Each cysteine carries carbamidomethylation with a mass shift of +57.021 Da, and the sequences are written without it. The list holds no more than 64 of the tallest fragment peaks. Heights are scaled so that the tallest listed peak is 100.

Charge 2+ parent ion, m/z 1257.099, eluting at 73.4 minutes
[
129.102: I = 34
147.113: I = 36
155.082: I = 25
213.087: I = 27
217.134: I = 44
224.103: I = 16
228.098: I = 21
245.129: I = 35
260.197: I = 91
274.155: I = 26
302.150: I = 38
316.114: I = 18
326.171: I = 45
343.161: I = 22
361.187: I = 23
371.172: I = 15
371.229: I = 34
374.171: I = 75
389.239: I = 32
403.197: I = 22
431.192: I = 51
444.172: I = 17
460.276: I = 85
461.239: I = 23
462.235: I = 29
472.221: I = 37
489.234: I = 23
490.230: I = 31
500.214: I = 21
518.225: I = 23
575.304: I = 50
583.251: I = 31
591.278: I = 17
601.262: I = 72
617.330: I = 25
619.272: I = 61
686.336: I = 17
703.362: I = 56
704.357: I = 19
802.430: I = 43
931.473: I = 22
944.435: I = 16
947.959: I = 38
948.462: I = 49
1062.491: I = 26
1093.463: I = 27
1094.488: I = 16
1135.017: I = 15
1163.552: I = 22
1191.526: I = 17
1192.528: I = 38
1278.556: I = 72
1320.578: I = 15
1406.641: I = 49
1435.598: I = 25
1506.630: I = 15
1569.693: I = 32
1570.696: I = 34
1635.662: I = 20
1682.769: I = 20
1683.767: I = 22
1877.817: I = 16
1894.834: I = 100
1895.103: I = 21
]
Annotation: y1-H2O 129.102, y1 147.113, b3-H2O 228.098, y2 260.197, GPF internal 302.150, DAE internal 316.114, PDL internal 326.171, b4 343.161, y3-H2O 371.229, PFE internal 374.171, y3 389.239, GPFE internal 431.192, QDAE internal 444.172, y4 460.276, a5 462.235, b5-H2O 472.221, PDLY internal 489.234, b5 490.230, y5 575.304, a6 591.278, b6-H2O 601.262, PDLYK internal 617.330, b6 619.272, y6-NH3 686.336, y6 703.362, PDLYKS internal 704.357, y7 802.430, y8 931.473, b9 944.435, y16²⁺ 947.959, y16²⁺ M+1 948.462
Top hit: TSGPFEPDLYKSEMEVQDAELK, confident, 99%
PTMs: none; Chemical formula: C110H169N25O40S; Bond coverage: 12 of 21; Observed mass: 2512.183 Da; Order not shown by the fragments: T1-P4, P7-L9, Y10-M14

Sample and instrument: Origin (species): Homo sapiens. Experimental condition: clinical group: histologically normal; time: fetal; material: liver; extract: basic reversed-phase peptide fractionation; method: basic reversed-phase fractionation, LTQ Orbitrap Elite; fraction: 30. MS2 fragmentation method: HCD.